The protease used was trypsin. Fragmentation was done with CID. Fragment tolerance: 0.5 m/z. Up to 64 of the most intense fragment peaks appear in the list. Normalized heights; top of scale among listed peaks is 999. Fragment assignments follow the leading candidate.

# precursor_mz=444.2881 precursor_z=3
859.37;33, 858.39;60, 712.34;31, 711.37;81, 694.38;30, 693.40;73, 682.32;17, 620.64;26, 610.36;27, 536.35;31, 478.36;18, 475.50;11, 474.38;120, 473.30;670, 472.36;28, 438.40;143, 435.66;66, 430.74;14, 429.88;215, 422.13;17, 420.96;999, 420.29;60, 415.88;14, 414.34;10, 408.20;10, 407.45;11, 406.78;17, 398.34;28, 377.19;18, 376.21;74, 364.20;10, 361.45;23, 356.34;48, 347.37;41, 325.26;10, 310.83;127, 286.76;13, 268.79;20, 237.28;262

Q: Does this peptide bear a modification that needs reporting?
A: Yes, a TMT 6/10/11-plex tag on the N-terminus and a TMT 6/10/11-plex tag on K8.

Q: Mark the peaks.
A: b6-H2O++ at 420.96, y2+ at 473.30, y2++ at 237.28, b6++ at 429.88, prec-H2O+++ at 438.40, y3++ at 310.83, y2+ isotope at 474.38, b5+ at 711.37, y1+ at 376.21, b5-H2O+ at 693.40, b6+ at 858.39, b5++ at 356.34, b5-H2O++ at 347.37, b6+ isotope at 859.37, b5+ isotope at 712.34, b5-H2O+ isotope at 694.38, a2+ at 398.34, b4+ at 610.36, y4++ at 361.45, y1+ isotope at 377.19

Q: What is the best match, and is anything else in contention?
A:
1. [TMT6plex]-VPALTFPK[TMT6plex] (fairly confident, 95%)

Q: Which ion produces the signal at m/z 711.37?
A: m/z 711.37 is b5+: the first 5 residues (VPALT), charge 1+.